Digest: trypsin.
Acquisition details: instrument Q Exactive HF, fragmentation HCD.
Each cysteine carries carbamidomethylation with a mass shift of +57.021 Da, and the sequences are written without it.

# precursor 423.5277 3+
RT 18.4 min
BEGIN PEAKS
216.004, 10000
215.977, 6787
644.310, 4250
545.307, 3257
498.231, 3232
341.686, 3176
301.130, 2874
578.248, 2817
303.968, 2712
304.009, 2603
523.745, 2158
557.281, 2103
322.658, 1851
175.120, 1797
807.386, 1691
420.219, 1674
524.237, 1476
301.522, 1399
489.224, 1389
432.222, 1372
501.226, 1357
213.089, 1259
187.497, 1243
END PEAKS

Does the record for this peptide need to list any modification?
Modifications to report: none.

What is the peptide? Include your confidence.
1. LCTSYSHSSAR (99%)

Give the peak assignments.
y1 = 175.120; y6++ = 322.658; y4 = 420.219; y9-H2O++ = 489.224; y9++ = 498.231; y5 = 557.281; y10++ = 578.248; y6 = 644.310; y7 = 807.386